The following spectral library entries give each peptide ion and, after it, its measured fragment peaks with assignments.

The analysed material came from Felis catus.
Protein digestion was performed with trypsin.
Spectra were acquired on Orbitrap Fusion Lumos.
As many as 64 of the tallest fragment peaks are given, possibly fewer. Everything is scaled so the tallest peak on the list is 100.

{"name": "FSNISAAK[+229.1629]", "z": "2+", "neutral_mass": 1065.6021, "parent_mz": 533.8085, "peakList": [[100.112, 1], [110.071, 3], [120.080, 22, "immonium F"], [136.075, 2], [159.076, 2, "internal SA"], [162.091, 1], [175.118, 2], [183.113, 2, "internal IS-H2O"], [189.102, 1], [195.056, 1], [198.058, 1], [200.139, 12, "internal NI-CO"], [201.124, 2, "internal IS"], [202.082, 5, "internal SN"], [207.112, 4, "a2"], [209.150, 1], [217.096, 3, "b2-H2O"], [228.134, 3, "internal NI"], [230.170, 12, "whole tag"], [235.107, 6, "b2"], [248.180, 1], [270.144, 2], [280.128, 2], [286.118, 1], [297.155, 2, "internal SNI-H2O"], [298.139, 1], [315.166, 3, "internal SNI"], [321.156, 1, "a3"], [331.140, 12, "b3-H2O"], [349.150, 14, "b3"], [367.161, 2], [375.166, 1], [376.275, 19, "y1"], [417.211, 3], [434.239, 4, "a4"], [438.197, 1], [447.312, 34, "y2"], [462.233, 2, "b4"], [501.332, 1], [501.828, 12], [502.310, 2], [518.350, 32, "y3"], [551.337, 1], [557.349, 1], [560.229, 1], [587.370, 4, "y4-H2O"], [605.381, 100, "y4"], [615.366, 2], [651.379, 1], [700.456, 2, "y5-H2O"], [718.465, 14, "y5"], [776.369, 1], [815.480, 2, "y6-NH3"], [832.508, 5, "y6"], [908.543, 1], [911.558, 1], [919.553, 1], [930.513, 1]]}
Probability: 0.99

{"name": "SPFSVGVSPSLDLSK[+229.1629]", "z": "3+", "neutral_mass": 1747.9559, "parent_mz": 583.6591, "peakList": [[100.296, 3], [102.666, 2], [102.729, 2], [102.792, 2], [103.101, 2], [104.774, 2], [110.071, 16], [110.431, 3], [120.081, 19, "immonium F"], [120.858, 2], [136.076, 14], [157.097, 8, "a2"], [164.866, 3], [167.081, 3, "b2-H2O"], [175.119, 7], [183.149, 3], [185.092, 10, "b2"], [201.123, 11, "internal SL"], [217.133, 5, "internal PF-CO"], [226.118, 3], [228.134, 4], [229.119, 7, "internal LD"], [230.170, 21, "whole tag"], [233.165, 5], [245.128, 5, "internal PF"], [254.114, 6], [280.130, 4], [310.138, 4], [314.150, 6, "b3-H2O"], [315.146, 4], [325.188, 4], [332.161, 9, "b3"], [348.699, 5], [376.276, 57, "y1"], [401.182, 7, "b4-H2O"], [413.204, 15, "internal PSLD"], [419.193, 8, "b4"], [433.298, 4], [462.752, 7], [463.308, 100, "y2"], [487.671, 4], [489.359, 8], [490.269, 5], [490.316, 6], [500.245, 11], [555.312, 4], [557.270, 7, "b6-H2O"], [575.282, 9, "b6"], [576.392, 29, "y3"], [601.682, 5], [614.979, 5], [656.341, 8, "b7-H2O"], [674.353, 12, "b7"], [691.419, 39, "y4"], [729.468, 4], [743.373, 11, "b8-H2O"], [750.398, 6], [761.382, 10, "b8"], [804.500, 5, "y5"], [945.471, 5, "b10"], [1092.063, 4]]}
Probability: 0.99

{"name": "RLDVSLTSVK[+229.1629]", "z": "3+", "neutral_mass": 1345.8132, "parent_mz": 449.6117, "peakList": [[100.112, 4], [102.902, 3], [106.488, 3], [110.071, 21], [119.103, 4], [120.081, 16], [121.148, 3], [136.076, 8], [144.424, 4], [145.761, 4], [159.112, 7], [171.077, 5], [175.119, 8], [178.236, 24], [191.940, 4], [193.955, 5], [201.125, 5, "internal SL"], [230.170, 30, "whole tag"], [248.181, 9], [255.571, 5], [258.123, 6], [266.756, 7], [270.192, 5, "b2"], [287.190, 6], [307.164, 6], [326.332, 6], [341.416, 6], [345.251, 5], [356.727, 5], [358.918, 6], [376.276, 100, "y1"], [382.407, 6], [385.220, 35, "b3"], [397.185, 6], [401.278, 5], [473.330, 7], [474.303, 6], [475.345, 26, "y2"], [484.289, 8, "b4"], [490.320, 6], [543.323, 11, "a5"], [553.309, 27, "b5-H2O"], [562.376, 43, "y3"], [563.825, 8], [571.320, 45, "b5"], [622.414, 7], [656.410, 28, "a6"], [663.424, 11, "y4"], [684.404, 22, "b6"], [767.440, 7, "b7-H2O"], [1086.975, 7]]}
Probability: 0.99

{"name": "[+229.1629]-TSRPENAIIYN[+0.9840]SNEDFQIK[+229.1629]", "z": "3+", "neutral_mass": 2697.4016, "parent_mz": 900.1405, "peakList": [[110.071, 9], [110.213, 6], [111.387, 7], [115.612, 6], [133.251, 7], [136.076, 12, "immonium Y"], [137.028, 8], [153.346, 8], [164.814, 9], [178.240, 30], [200.898, 10], [203.533, 11], [230.170, 44, "whole tag"], [258.463, 10], [339.128, 10], [359.449, 11], [376.276, 63, "y1"], [479.270, 27], [489.359, 20, "y2"], [493.267, 61, "b7 2+"], [535.812, 45], [549.810, 78, "b8 2+"], [567.297, 13], [581.552, 11], [606.351, 83, "b9 2+"], [617.418, 22, "y3"], [687.884, 34, "b10 2+"], [745.397, 100, "b11 2+"], [764.488, 31, "y4"], [868.019, 13], [879.514, 22, "y5"], [894.137, 13, "precursor-H2O 3+"], [894.468, 25, "precursor-NH3 3+"], [967.967, 34, "b15 2+"], [1070.617, 17, "a8"], [1098.604, 23, "b8"], [1102.347, 11], [1183.695, 22, "a9"], [1209.629, 44, "y8"], [1211.695, 22, "b9"], [1270.645, 15], [1272.151, 16], [1324.661, 20, "y9"], [1487.707, 18], [1515.015, 12]]}
Probability: 0.99

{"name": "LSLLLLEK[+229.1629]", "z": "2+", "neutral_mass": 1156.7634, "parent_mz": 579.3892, "peakList": [[101.071, 6], [103.497, 4], [106.061, 4], [108.090, 4], [108.859, 5], [110.042, 4], [110.071, 26], [112.425, 4], [115.432, 5], [120.081, 21], [120.341, 4], [121.118, 4], [123.449, 6], [131.835, 5], [134.340, 5], [136.075, 10], [144.635, 5], [167.055, 9], [173.128, 9, "a2"], [174.736, 8], [175.119, 7], [175.224, 6], [199.181, 15, "internal LL-CO"], [201.123, 20, "b2"], [227.175, 28, "internal LL"], [230.170, 37, "whole tag"], [239.094, 7], [270.418, 6], [275.113, 7], [279.571, 7], [295.239, 7], [296.197, 60, "b3-H2O"], [314.207, 42, "b3"], [338.566, 6], [340.258, 10, "internal LLL"], [349.361, 7], [376.276, 75, "y1"], [381.287, 8], [382.269, 7], [409.282, 19, "b4-H2O"], [411.369, 7], [427.292, 16, "b4"], [442.266, 7], [472.729, 10], [487.307, 12, "y2-H2O"], [505.319, 74, "y2"], [572.872, 9], [618.403, 100, "y3"], [630.379, 20], [731.488, 90, "y4"], [844.566, 17, "y5"], [907.297, 8]]}
Probability: 0.99